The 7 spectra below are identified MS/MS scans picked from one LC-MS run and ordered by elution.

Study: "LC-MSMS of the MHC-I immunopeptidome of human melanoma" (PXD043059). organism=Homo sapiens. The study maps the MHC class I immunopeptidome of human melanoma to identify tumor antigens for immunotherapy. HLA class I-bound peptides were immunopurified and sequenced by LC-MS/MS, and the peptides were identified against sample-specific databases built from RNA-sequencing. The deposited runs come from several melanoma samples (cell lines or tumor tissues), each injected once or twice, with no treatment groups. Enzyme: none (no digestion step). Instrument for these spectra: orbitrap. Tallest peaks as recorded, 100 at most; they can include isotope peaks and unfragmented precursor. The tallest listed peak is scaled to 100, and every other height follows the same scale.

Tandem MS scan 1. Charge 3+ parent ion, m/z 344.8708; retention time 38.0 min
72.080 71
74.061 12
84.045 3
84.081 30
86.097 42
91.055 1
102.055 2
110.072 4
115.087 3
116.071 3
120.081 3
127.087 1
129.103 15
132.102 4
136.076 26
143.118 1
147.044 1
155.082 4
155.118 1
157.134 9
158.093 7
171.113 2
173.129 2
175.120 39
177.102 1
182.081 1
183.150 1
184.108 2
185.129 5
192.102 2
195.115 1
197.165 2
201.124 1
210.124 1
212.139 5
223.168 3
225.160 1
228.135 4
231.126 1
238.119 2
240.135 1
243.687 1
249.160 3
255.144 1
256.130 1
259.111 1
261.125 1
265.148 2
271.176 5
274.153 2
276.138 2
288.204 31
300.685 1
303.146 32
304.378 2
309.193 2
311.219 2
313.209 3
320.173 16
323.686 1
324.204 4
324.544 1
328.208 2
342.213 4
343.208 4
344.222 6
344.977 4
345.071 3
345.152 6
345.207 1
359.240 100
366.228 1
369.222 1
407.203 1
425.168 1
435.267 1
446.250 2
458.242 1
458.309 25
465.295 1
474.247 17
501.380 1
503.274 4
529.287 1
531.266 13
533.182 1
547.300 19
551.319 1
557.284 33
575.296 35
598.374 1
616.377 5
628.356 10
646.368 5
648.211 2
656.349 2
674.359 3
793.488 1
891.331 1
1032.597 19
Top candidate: YRPGTVALR (0.99)
Fragment ions: 72.080: Imm-V, 74.061: Imm-T, 86.097: Imm-L/I, 127.087: internal PG-28, 136.076: Imm-Y, 143.118: internal VA-28, 155.082: internal PG, 157.134: internal AL-28, 158.093: y1-17, 171.113: internal VA, 173.129: internal TV-28, 175.120: y1, 185.129: internal AL, 201.124: internal TV, 238.119: internal PGT-18, 256.130: internal PGT, 271.176: y2-17, 288.204: y2, 303.146: b2-17, 320.173: b2, 342.213: y3-17, 359.240: y3, 435.267: y8^2, 446.250: a4, 458.309: y4, 474.247: b4, 547.300: a5, 557.284: b5-18, 575.296: b5, 598.374: y6-18, 616.377: y6, 646.368: a6, 656.349: b6-18, 674.359: b6, 1032.597: prec

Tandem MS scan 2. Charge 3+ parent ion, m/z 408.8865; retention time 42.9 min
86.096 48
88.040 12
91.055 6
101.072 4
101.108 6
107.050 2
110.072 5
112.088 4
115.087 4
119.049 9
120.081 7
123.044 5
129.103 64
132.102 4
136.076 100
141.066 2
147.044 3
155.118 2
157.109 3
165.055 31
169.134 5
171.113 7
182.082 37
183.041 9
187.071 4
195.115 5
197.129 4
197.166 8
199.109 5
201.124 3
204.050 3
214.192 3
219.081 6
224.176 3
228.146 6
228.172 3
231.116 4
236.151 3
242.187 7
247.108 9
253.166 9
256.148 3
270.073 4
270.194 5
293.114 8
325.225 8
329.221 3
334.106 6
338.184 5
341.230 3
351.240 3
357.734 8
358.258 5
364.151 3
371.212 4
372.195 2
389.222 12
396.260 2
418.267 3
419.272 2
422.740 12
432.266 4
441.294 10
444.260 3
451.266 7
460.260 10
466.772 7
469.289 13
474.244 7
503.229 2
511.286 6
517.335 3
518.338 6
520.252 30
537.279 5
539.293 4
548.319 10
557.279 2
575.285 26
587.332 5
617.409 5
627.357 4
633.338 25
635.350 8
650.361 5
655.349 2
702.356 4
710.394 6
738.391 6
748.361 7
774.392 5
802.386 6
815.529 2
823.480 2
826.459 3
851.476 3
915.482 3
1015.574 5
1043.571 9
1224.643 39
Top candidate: KIM(ox)ADIRAQY (0.99)
Fragment ions: 86.096: Imm-L/I, 88.040: Imm-D, 101.072: Imm-Q, 101.108: a1, 112.088: Imm-R-17, 136.076: Imm-Y, 182.082: y1, 187.071: internal AD, 195.115: b3^2, 214.192: a2, 219.081: internal M(ox)A, 224.176: b2-18, 228.146: internal RA, 242.187: b2, 270.194: internal IR, 293.114: y2-17, 325.225: b3-64, 334.106: internal M(ox)AD, 341.230: internal IRA, 364.151: y3-17, 371.212: b3-18, 372.195: b3-17, 389.222: b3, 396.260: b4-64, 422.740: b7^2, 432.266: a4, 460.260: b4, 469.289: internal IRAQ, 511.286: b5-64, 520.252: y4-17, 537.279: y4, 557.279: b5-18, 575.285: b5, 633.338: y5-17, 650.361: y5, 748.361: y6-17, 826.459: b7-18, 1015.574: a9, 1043.571: b9, 1224.643: prec

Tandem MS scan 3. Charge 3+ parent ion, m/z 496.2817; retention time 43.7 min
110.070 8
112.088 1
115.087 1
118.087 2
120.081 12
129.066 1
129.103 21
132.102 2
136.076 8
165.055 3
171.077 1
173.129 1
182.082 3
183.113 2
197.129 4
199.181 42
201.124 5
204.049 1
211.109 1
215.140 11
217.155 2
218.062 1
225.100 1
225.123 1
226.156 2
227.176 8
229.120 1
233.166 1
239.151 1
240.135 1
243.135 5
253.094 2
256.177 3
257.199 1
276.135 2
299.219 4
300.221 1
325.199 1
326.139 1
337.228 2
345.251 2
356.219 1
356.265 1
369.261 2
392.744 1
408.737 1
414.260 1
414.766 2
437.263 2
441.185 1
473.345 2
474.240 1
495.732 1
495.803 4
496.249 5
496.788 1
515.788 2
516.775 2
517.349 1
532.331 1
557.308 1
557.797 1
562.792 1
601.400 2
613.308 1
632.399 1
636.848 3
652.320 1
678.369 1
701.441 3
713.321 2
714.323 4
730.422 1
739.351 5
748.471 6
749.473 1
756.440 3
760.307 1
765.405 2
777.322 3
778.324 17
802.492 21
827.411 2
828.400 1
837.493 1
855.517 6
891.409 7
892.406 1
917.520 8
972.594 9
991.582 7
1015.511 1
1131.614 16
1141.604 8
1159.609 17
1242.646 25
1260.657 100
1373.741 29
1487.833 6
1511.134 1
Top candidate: LIEVDDERKLRT (0.98)
Fragment ions: 112.088: Imm-R-17, 199.181: a2, 201.124: internal EV-28, 211.109: internal EV-18, 215.140: internal IE-28, 225.123: internal IE-18, 227.176: b2, 229.120: internal EV, 243.135: internal IE, 337.228: y5^2, 356.219: b3, 392.744: y6-18^2, 516.775: y8^2, 517.349: y4, 557.308: y9-18^2, 557.797: y9-17^2, 678.369: y11-18^2, 802.492: y6, 917.520: y7, 1015.511: y8-17, 1131.614: y9, 1242.646: y10-18, 1260.657: y10, 1373.741: y11

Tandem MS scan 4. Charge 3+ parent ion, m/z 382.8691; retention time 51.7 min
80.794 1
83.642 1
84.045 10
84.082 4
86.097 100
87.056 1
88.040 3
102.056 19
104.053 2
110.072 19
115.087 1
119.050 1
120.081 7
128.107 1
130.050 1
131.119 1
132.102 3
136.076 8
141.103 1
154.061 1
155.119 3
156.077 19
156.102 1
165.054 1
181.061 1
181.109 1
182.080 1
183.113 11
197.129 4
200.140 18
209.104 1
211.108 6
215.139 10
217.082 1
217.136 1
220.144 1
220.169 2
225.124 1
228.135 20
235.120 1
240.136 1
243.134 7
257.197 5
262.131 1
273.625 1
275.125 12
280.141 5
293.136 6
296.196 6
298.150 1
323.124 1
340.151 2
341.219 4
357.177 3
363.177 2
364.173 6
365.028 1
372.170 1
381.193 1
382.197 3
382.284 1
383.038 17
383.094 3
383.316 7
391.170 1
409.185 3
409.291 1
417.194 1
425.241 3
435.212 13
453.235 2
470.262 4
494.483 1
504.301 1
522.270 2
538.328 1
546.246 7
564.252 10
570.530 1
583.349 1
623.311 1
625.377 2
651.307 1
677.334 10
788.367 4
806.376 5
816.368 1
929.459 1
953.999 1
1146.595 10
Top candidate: LNIELEAAHH (0.99)
Fragment ions: 84.045: Imm-E-18, 86.097: Imm-L/I, 87.056: Imm-N, 102.056: Imm-E, 110.072: Imm-H, 156.077: y1, 181.109: internal AH-28, 200.140: a2, 209.104: internal AH, 211.108: b2-17, 215.139: internal IE-28, 225.124: internal IE-18, 228.135: b2, 243.134: internal IE, 273.625: y5-18^2, 275.125: y2-18, 280.141: internal AAH, 293.136: y2, 341.219: b3, 357.177: internal NIE, 364.173: y3, 409.185: internal EAAH, 435.212: y4, 453.235: b4-17, 470.262: b4, 546.246: y5-18, 564.252: y5, 583.349: b5, 677.334: y6, 788.367: y7-18, 806.376: y7, 1146.595: prec

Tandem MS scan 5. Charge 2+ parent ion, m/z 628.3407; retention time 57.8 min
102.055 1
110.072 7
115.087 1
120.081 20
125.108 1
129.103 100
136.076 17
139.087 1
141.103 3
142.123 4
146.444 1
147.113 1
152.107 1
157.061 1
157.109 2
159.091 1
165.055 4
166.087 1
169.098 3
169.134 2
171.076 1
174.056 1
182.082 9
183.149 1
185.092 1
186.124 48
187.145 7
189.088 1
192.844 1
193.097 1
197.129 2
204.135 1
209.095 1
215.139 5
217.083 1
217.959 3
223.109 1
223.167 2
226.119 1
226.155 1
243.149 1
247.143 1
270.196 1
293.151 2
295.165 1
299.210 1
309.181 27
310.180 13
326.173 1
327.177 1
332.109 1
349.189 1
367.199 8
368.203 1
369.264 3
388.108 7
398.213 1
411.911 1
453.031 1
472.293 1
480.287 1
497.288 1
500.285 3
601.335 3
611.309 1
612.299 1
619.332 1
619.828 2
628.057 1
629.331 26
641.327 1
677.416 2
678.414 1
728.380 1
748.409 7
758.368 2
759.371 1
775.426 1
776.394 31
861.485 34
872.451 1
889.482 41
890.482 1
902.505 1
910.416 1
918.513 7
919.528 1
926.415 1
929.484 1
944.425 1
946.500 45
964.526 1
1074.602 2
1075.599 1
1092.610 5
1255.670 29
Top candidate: RITEEFLGKY (0.99)
Fragment ions: 102.055: Imm-E, 120.081: Imm-F, 136.076: Imm-Y, 182.082: y1, 270.196: b2, 293.151: y2-17, 299.210: internal LGK, 310.180: y2, 349.189: y3-18, 367.199: y3, 368.203: y3 iso1, 472.293: a4, 480.287: y4, 500.285: b4, 612.299: b5-17, 619.332: prec-18^2, 619.828: prec-17^2, 776.394: b6, 861.485: a7, 872.451: b7-17, 889.482: b7, 890.482: b7 iso1, 918.513: a8, 929.484: b8-17, 946.500: b8, 1074.602: b9, 1075.599: b9 iso1, 1255.670: prec

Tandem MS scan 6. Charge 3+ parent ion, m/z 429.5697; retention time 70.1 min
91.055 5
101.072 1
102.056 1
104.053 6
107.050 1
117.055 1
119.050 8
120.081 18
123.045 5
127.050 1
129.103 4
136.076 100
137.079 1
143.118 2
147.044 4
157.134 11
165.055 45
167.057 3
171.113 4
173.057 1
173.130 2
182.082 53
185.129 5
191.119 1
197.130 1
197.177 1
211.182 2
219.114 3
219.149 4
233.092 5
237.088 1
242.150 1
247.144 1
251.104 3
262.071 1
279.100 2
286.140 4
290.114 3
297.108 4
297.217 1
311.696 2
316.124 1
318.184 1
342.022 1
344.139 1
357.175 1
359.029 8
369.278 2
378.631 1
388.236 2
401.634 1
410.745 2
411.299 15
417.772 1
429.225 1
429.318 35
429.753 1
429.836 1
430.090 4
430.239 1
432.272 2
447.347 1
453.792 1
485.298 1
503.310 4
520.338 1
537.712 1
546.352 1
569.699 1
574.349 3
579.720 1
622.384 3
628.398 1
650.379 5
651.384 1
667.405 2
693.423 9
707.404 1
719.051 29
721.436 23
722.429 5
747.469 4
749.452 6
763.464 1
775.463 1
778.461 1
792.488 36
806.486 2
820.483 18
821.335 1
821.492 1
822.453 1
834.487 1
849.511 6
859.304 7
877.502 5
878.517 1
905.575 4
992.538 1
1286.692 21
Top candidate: RFKAFVAIGDY (0.98)
Fragment ions: 120.081: Imm-F, 136.076: Imm-Y, 137.079: Imm-Y iso1, 182.082: y1, 242.150: internal AIG, 279.100: y2-18, 286.140: internal IGD, 297.108: y2, 318.184: internal AFV, 357.175: internal AIGD, 410.745: b7^2, 432.272: b3, 485.298: b4-18, 503.310: b4, 622.384: a5, 650.379: b5, 651.384: b5 iso1, 749.452: b6, 792.488: a7, 820.483: b7, 821.492: b7 iso1, 1286.692: prec

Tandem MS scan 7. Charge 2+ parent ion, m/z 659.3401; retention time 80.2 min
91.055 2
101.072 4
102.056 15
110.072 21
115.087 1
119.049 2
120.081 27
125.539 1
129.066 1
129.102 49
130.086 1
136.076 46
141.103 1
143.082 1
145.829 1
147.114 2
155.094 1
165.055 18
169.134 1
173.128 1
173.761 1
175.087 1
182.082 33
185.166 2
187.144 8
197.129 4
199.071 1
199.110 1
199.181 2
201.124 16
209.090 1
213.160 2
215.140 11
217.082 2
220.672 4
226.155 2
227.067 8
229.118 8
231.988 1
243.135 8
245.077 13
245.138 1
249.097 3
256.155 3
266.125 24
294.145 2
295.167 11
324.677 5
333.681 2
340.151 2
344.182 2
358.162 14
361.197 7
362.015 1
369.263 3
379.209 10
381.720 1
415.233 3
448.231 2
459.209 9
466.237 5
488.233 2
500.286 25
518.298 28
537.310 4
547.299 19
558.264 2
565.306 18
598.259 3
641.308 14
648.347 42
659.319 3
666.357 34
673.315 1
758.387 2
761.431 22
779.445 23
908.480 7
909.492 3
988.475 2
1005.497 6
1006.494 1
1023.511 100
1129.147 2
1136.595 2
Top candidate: HQLSVTLEDLY (0.99)
Fragment ions: 101.072: Imm-Q, 102.056: Imm-E, 110.072: Imm-H, 136.076: Imm-Y, 173.128: internal LS-28, 182.082: y1, 187.144: internal TL-28, 197.129: internal TL-18, 201.124: internal LS, 215.140: internal TL, 217.082: internal ED-28, 227.067: internal ED-18, 229.118: internal DL, 243.135: internal LE, 245.077: internal ED, 249.097: b2-17, 266.125: b2, 295.167: y2, 324.677: b6-18^2, 333.681: b6^2, 340.151: internal LED-18, 344.182: internal TLE, 358.162: internal LED, 361.197: b3-18, 379.209: b3, 448.231: b4-18, 459.209: internal TLED, 466.237: b4, 537.310: a5, 547.299: b5-18, 565.306: b5, 648.347: b6-18, 666.357: b6, 761.431: b7-18, 779.445: b7, 908.480: b8, 1005.497: b9-18, 1006.494: b9-18 iso1, 1023.511: b9, 1136.595: b10